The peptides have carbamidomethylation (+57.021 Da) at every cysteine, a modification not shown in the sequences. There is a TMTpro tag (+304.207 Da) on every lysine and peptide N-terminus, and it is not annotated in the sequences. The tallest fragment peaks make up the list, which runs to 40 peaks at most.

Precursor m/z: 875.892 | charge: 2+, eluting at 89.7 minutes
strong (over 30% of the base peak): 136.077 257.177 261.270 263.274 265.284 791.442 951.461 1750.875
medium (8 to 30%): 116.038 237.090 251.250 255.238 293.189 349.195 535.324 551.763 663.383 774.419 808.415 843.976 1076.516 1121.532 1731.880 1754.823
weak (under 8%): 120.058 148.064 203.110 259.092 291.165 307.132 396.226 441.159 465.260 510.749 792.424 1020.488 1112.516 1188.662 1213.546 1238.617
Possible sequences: {"MVQQCCTYVEE": "favoured, 65%", "none of these": "outside chance, 35%"}
Precursor neutral mass: 1749.769 Da
Peak annotations: 136.08 (Imm-Y); 951.46 (b5); 791.44 (b4); 535.32 (b2); 663.38 (b3); 774.42 (b4-NH3); 259.09 (y2-H2O)

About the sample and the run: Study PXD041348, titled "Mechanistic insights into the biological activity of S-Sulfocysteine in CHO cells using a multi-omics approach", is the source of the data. Species: Cricetulus griseus. Conditions of this sample: run type: fraction series; strain: CHO-K1 GS; material: cells; extract: tryptic peptides, high pH reversed-phase fraction; fraction: fraction 1. Digested with trypsin. Tandem mass spectra were obtained on timsTOF Pro.